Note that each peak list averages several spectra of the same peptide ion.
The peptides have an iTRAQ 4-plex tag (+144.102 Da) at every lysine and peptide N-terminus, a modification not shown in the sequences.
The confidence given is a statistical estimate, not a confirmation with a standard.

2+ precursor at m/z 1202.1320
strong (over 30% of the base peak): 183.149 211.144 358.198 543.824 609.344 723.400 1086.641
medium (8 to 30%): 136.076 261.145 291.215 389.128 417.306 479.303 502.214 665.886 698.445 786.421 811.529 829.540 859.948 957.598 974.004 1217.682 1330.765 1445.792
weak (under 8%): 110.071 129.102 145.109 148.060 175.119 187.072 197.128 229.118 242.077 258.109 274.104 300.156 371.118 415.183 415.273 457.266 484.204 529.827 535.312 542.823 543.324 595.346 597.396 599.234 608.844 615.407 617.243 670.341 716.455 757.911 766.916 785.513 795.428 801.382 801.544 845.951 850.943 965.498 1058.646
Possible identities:
#1 KPTTIQEMIDSGEIDVPLE	0.99
Chemical formula: C99[13C]6H175N23[15N]2O36S
Matched intensity: 68%
Bonds covered: 16 of 18
Order taken from the database: P2-T3, I14-D15
Annotation: tag ion = 145.109 | y1 = 148.060 | internal PL-CO = 183.149 | internal GE = 187.072 | internal VP = 197.128 | internal PL = 211.144 | internal ID = 229.118 | internal QE = 258.109 | y2 = 261.145 | internal SGE = 274.104 | internal PTT = 300.156 | y3 = 358.198 | internal DSGE = 389.128 | internal GEID = 415.183 | b1 = 417.306 | y4 = 457.266 | b3-H2O = 597.396 | b3 = 615.407 | b9^2+ = 665.886 | internal PTTIQE = 670.341 | b4-H2O = 698.445 | b4 = 716.455 | b10^2+ = 723.400 | b11-H2O^2+ = 757.911 | b11^2+ = 766.916 | b12-H2O^2+ = 786.421 | b12^2+ = 795.428 | a5 = 801.544 | b5-H2O = 811.529 | b5 = 829.540 | b13-H2O^2+ = 850.943 | b13^2+ = 859.948 | b6 = 957.598 | b15-NH3^2+ = 965.498 | b15^2+ = 974.004 | a7 = 1058.646 | b7 = 1086.641 | b8 = 1217.682 | b9 = 1330.765 | b10 = 1445.792

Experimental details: Sampled organism(s): Plasmodium falciparum. Fragmentation = HCD.